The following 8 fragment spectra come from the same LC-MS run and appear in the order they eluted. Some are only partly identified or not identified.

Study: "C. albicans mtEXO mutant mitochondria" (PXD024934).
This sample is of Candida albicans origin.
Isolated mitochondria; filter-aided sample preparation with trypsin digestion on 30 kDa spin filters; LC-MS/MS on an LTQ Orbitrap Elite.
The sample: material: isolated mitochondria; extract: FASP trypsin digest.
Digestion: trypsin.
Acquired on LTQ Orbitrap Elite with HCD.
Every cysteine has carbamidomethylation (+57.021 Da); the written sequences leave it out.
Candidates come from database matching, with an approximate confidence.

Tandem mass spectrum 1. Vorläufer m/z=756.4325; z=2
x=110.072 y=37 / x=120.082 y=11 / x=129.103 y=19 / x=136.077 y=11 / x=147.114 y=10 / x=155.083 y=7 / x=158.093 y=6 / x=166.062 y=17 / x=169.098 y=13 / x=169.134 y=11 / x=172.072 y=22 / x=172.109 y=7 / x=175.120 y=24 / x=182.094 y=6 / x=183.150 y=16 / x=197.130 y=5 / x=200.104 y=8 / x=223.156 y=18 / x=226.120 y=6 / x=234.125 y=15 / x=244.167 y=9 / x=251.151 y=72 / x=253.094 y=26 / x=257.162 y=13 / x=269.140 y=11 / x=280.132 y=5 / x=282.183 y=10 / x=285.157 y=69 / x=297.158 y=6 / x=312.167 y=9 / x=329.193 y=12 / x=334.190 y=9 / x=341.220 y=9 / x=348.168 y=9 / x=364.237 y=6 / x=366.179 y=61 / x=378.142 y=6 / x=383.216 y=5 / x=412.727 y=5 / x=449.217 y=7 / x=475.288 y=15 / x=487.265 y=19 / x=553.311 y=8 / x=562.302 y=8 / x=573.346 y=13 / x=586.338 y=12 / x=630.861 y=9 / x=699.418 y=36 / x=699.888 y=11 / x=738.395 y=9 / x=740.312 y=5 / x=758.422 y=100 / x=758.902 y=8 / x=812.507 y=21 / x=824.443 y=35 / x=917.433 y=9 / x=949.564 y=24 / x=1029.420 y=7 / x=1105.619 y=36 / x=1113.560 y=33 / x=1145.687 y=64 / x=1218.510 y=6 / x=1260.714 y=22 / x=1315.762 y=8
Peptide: LHDPVHILVGTPGR with an M+1 precursor (0.99)
Fragment matches:
| m/z | ion |
|---|---|
| 110.072 | imm H |
| 155.083 | PG internal |
| 158.093 | y1-NH3+ |
| 169.134 | PV-CO internal |
| 175.120 | y1+ |
| 197.130 | PV internal |
| 223.156 | a2+ |
| 251.151 | b2+ |
| 253.094 | HD internal |
| 312.167 | y3-NH3+ |
| 329.193 | y3+ |
| 334.190 | PVH internal |
| 348.168 | b3-H2O+ |
| 364.237 | HIL internal |
| 366.179 | b3+ |
| 449.217 | HDPV internal |
| 475.288 | y9++ |
| 487.265 | y5+ |
| 562.302 | b5+ |
| 573.346 | y11++ |
| 586.338 | y6+ |
| 630.861 | y12++ |
| 699.418 | y7+ |
| 812.507 | y8+ |
| 949.564 | y9+ |
| 1145.687 | y11+ |
| 1260.714 | y12+ |

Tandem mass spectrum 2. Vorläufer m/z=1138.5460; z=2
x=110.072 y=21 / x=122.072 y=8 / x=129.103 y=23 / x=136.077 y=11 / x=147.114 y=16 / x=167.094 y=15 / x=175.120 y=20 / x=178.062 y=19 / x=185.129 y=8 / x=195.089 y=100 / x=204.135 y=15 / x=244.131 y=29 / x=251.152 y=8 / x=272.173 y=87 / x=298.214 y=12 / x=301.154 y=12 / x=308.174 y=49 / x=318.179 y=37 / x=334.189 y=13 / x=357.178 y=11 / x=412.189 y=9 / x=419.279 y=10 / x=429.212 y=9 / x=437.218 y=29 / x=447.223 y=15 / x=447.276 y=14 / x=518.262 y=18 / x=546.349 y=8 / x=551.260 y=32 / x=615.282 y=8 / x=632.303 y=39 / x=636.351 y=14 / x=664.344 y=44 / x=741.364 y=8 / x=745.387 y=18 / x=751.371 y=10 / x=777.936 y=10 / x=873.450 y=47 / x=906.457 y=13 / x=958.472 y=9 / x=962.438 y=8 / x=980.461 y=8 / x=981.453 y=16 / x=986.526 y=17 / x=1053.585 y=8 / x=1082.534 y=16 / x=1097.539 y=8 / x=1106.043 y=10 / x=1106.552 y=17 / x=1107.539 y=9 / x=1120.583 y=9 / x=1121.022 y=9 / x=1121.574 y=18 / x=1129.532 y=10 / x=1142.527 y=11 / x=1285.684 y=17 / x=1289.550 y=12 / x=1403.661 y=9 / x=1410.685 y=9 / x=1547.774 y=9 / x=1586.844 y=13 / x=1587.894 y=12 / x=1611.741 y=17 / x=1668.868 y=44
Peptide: GHLENISNNYM[Oxidation]IGAINAENGK with an M+1 precursor (0.99)
Fragment matches:
| m/z | ion |
|---|---|
| 110.072 | imm H |
| 129.103 | y1-H2O+ |
| 136.077 | imm Y |
| 147.114 | y1+ |
| 167.094 | a2+ |
| 185.129 | AI internal |
| 195.089 | b2+ |
| 204.135 | y2+ |
| 251.152 | HL internal |
| 301.154 | y3-NH3+ |
| 308.174 | b3+ |
| 318.179 | y3+ |
| 357.178 | LEN internal |
| 429.212 | y4-H2O+ |
| 437.218 | b4+ |
| 447.223 | y4+ |
| 518.262 | y5+ |
| 551.260 | b5+ |
| 615.282 | y6-NH3+ |
| 632.303 | y6+ |
| 636.351 | a6+ |
| 664.344 | b6+ |
| 745.387 | y7+ |
| 751.371 | b7+ |
| 873.450 | y9+ |
| 962.438 | b9-NH3+ |
| 986.526 | y10+ |
| 1106.043 | precursor-CH4SO++ |
| 1106.552 | precursor-CH4SO++ isotope |
| 1129.532 | precursor-NH3++ |
| 1142.527 | b10+ |
| 1289.550 | b11+ |
| 1410.685 | y13+ |
| 1611.741 | y15+ |

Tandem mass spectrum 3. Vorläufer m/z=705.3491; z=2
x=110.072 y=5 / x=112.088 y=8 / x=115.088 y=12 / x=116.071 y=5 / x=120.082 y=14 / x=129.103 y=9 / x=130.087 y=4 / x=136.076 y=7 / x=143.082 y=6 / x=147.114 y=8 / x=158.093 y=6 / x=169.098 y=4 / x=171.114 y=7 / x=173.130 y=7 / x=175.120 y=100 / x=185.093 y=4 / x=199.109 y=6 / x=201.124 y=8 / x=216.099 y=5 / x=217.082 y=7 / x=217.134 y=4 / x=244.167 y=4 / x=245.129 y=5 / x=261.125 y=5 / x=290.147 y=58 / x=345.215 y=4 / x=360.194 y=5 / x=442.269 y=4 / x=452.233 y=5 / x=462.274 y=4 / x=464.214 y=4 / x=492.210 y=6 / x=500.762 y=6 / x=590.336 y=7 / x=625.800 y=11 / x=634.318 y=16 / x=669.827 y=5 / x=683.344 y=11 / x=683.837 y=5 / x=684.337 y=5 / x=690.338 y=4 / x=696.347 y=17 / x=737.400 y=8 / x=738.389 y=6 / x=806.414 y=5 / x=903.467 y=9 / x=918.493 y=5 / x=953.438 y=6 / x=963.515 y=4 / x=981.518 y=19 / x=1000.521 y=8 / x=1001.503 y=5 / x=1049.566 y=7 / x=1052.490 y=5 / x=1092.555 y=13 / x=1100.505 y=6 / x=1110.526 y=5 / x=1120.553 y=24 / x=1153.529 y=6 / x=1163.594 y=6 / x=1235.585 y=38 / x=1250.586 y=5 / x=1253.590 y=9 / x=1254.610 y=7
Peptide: no peptide assigned

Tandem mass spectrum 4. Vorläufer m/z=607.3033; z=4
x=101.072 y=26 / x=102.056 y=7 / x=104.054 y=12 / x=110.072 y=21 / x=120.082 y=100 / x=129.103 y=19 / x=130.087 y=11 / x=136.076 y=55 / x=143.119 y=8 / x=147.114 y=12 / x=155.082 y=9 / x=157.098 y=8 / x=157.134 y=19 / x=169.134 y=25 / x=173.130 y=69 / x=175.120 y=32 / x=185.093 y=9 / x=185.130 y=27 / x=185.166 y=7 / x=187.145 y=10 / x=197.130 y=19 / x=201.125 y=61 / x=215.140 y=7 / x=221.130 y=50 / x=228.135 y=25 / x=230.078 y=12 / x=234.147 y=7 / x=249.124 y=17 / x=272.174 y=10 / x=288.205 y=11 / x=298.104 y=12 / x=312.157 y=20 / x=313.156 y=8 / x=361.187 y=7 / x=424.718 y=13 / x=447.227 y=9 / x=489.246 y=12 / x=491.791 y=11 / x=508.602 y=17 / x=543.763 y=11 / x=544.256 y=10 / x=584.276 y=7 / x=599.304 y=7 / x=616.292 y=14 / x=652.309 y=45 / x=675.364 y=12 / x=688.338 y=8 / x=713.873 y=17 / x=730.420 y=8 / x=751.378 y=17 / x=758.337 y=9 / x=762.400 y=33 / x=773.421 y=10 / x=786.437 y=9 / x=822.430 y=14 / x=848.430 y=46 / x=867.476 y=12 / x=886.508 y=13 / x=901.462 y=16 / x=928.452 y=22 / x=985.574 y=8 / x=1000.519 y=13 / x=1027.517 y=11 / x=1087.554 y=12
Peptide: TFTTVADHQTTVQFPVYQGER with an M+1 precursor (0.90)
Fragment matches:
| m/z | ion |
|---|---|
| 101.072 | imm Q |
| 102.056 | imm E |
| 110.072 | imm H |
| 120.082 | imm F |
| 136.076 | imm Y |
| 175.120 | y1+ |
| 221.130 | a2+ |
| 249.124 | b2+ |
| 361.187 | y3+ |
| 424.718 | y7++ |
| 489.246 | y4+ |
| 652.309 | y5+ |
| 751.378 | y6+ |
| 848.430 | y7+ |

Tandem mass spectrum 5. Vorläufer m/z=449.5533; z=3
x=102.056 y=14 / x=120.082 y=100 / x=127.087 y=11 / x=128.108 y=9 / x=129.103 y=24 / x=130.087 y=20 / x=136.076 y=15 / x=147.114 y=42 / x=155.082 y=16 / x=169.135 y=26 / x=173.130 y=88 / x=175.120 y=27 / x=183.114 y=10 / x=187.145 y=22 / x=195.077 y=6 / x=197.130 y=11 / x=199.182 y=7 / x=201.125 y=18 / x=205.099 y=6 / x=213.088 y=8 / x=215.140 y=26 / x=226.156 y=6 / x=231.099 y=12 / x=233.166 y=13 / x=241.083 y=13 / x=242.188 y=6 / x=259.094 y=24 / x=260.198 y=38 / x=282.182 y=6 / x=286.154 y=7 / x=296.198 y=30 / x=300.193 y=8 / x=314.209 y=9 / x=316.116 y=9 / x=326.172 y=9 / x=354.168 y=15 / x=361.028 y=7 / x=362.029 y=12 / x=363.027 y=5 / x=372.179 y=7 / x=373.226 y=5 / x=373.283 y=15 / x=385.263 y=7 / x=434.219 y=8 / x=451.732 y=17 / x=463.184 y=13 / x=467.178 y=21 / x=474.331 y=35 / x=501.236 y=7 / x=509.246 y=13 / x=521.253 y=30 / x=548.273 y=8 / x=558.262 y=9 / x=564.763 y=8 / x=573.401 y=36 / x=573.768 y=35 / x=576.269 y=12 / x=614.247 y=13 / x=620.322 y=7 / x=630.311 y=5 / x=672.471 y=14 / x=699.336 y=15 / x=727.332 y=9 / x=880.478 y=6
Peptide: SLEDFLVSMQR and a sodium ion in place of a proton (+21.982 Da), position not fixed by the fragments (0.90)
Fragment matches:
| m/z | ion |
|---|---|
| 102.056 | imm E |
| 120.082 | imm F |
| 173.130 | a2+ |
| 175.120 | y1+ |
| 183.114 | b2-H2O+ |
| 201.125 | b2+ |
| 282.182 | LVS-H2O internal |
| 286.154 | y2-NH3+ |
| 300.193 | LVS internal |
| 434.219 | y3+ |
| 467.178 | b4+ |
| 509.246 | y8++ |
| 521.253 | y4+ |
| 564.763 | y9-H2O++ |
| 573.768 | y9++ |
| 614.247 | b5+ |
| 620.322 | y5+ |
| 630.311 | y10++ |
| 699.336 | a6+ |
| 727.332 | b6+ |
| 880.478 | y7+ |

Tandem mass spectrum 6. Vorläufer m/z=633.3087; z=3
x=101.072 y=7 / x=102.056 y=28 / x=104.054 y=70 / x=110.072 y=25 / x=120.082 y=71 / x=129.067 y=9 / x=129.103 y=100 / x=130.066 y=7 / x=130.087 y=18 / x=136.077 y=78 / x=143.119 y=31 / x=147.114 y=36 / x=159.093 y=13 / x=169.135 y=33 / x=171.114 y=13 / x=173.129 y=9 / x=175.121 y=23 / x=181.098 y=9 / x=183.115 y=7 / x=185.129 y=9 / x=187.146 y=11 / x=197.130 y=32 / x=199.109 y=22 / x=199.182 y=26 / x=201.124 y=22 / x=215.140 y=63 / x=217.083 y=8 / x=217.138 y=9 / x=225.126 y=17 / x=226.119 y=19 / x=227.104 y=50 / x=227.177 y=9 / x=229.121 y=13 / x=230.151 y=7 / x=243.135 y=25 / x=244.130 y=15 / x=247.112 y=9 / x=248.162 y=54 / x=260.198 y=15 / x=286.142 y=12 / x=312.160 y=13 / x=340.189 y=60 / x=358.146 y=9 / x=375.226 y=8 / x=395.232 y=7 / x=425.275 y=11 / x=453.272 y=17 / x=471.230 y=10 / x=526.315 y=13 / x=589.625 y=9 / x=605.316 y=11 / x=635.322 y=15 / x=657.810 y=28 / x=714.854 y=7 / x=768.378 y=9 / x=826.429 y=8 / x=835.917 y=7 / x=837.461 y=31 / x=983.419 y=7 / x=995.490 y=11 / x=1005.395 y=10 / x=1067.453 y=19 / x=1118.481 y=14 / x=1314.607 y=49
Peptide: MPELIPVLSESMWDTK with a sodium ion in place of a proton (+21.982 Da); the site is not settled (0.40)
Fragment matches:
| m/z | ion |
|---|---|
| 102.056 | imm E |
| 104.054 | imm M |
| 129.103 | y1-H2O+ |
| 130.087 | y1-NH3+ |
| 147.114 | y1+ |
| 159.093 | imm W |
| 230.151 | y2-H2O+ |
| 248.162 | y2+ |
| 340.189 | PEL internal |
| 358.146 | b3+ |
| 453.272 | PELI internal |
| 471.230 | b4+ |
| 657.810 | y11++ |
| 1005.395 | y8+ |
| 1118.481 | y9+ |
| 1314.607 | y11+ |

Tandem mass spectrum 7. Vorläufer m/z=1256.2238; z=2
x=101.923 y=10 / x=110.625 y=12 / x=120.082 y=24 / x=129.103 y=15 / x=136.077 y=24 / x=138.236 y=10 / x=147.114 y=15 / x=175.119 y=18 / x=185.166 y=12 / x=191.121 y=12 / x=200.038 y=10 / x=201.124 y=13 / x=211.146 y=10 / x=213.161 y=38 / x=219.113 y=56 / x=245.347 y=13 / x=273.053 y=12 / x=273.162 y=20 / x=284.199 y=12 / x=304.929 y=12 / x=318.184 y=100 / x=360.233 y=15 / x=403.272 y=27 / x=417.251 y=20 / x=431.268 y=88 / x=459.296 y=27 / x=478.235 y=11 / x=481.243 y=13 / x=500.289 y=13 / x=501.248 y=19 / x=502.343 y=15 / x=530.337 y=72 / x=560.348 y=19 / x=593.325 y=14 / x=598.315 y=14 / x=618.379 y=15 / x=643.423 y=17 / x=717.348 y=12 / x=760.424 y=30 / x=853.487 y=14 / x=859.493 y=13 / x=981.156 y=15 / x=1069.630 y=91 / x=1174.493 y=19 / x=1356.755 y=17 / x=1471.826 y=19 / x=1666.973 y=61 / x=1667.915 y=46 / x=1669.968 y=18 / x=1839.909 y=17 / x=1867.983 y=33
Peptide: AFVLVISNPVNSTVPIVAETLQAK with an M+1 precursor (0.90); alternatively AFVLVISNPVN[Deamidated]STVPIVAETLQAK (0.10)
A deamidated peptide is hard to tell from a heavier isotope of the unmodified one.
Fragment matches, taking the likeliest candidate:
| m/z | ion |
|---|---|
| 120.082 | imm F |
| 129.103 | y1-H2O+ |
| 147.114 | y1+ |
| 185.166 | VL-CO internal |
| 191.121 | a2+ |
| 201.124 | y2-NH3+ |
| 211.146 | PI internal |
| 213.161 | VL internal |
| 219.113 | b2+ |
| 284.199 | IVA internal |
| 318.184 | b3+ |
| 360.233 | FVL internal |
| 403.272 | a4+ |
| 431.268 | b4+ |
| 459.296 | y4+ |
| 502.343 | a5+ |
| 530.337 | b5+ |
| 560.348 | y5+ |
| 643.423 | b6+ |
| 760.424 | y7+ |
| 859.493 | y8+ |
| 1069.630 | y10+ |
| 1666.973 | y16+ |

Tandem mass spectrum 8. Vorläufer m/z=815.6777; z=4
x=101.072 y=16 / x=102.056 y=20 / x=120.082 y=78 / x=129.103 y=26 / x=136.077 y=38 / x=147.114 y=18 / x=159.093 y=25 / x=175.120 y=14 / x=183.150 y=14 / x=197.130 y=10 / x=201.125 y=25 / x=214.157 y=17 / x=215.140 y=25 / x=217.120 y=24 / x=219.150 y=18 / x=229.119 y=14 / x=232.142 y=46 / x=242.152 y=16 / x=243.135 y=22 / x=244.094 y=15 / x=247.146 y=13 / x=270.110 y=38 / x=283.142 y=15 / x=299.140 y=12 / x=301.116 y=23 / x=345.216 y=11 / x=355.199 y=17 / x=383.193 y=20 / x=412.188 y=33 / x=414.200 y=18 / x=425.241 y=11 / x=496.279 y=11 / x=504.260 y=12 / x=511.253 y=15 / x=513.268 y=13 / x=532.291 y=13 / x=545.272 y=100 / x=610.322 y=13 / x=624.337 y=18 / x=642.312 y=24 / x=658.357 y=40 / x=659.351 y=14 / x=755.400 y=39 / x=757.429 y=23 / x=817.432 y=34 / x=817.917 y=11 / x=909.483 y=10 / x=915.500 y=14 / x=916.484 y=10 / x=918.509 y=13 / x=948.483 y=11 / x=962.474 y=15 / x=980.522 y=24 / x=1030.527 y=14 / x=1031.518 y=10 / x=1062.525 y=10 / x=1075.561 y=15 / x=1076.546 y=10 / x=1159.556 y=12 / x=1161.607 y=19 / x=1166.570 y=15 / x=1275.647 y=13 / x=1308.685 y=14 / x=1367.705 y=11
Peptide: N[Deamidated]GQLVEIPANEVVPGDILQLEDGTVIPTDGR (0.95)
Fragment matches:
| m/z | ion |
|---|---|
| 101.072 | imm Q |
| 102.056 | imm E |
| 175.120 | y1+ |
| 232.142 | y2+ |
| 270.110 | PGD internal |
| 283.142 | PAN internal |
| 301.116 | b3+ |
| 383.193 | PGDI internal |
| 412.188 | PANE internal |
| 414.200 | b4+ |
| 425.241 | EVVP internal |
| 496.279 | PGDIL internal |
| 511.253 | PANEV internal |
| 513.268 | b5+ |
| 545.272 | y5+ |
| 610.322 | PANEVV internal |
| 624.337 | PGDILQ internal |
| 642.312 | b6+ |
| 658.357 | y6+ |
| 755.400 | b7+ |
| 757.429 | y7+ |
| 915.500 | y9+ |
| 948.483 | y18++ |
| 1030.527 | y10+ |
| 1159.556 | y11+ |
| 1166.570 | b11+ |